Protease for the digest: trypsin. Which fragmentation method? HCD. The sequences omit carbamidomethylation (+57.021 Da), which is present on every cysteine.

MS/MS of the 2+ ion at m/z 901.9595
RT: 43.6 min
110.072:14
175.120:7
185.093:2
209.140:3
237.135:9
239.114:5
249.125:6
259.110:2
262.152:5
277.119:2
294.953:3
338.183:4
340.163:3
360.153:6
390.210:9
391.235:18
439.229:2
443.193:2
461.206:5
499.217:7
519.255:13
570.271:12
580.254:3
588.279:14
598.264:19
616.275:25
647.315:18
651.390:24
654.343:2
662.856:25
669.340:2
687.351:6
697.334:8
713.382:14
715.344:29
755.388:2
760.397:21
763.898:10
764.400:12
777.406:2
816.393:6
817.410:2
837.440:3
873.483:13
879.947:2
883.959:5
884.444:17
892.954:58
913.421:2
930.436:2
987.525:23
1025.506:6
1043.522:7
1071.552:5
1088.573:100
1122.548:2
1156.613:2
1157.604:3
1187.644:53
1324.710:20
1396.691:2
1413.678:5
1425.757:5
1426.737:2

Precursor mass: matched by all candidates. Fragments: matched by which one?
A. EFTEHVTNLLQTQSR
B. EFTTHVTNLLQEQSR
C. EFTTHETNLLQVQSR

The peptide is EFTTHVTNLLQEQSR (B).

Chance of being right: 0.99
Annotated peaks:
Imm-H: 110.072
y1: 175.120
internal HV-CO: 209.140
internal HV: 237.135
internal TH: 239.114
a2: 249.125
b2-H2O: 259.110
y2: 262.152
b2: 277.119
internal THV: 338.183
internal TTH: 340.163
b3-H2O: 360.153
y3: 390.210
internal TTHV: 439.229
b4-H2O: 461.206
y4: 519.255
a5: 588.279
b5-H2O: 598.264
b5: 616.275
y5: 647.315
y11-NH3 2+: 654.343
y11 2+: 662.856
a6: 687.351
b6-H2O: 697.334
y12 2+: 713.382
b6: 715.344
y13-NH3 2+: 755.388
y6: 760.397
y13 2+: 763.898
y13 2+ isotope: 764.400
b7: 816.393
y14 2+: 837.440
y7: 873.483
parent-H2O 2+: 892.954
b8: 930.436
y8: 987.525
b9-H2O: 1025.506
b9: 1043.522
y9-NH3: 1071.552
y9: 1088.573
b10: 1156.613
y10: 1187.644
y11: 1324.710
b12-NH3: 1396.691
y12: 1425.757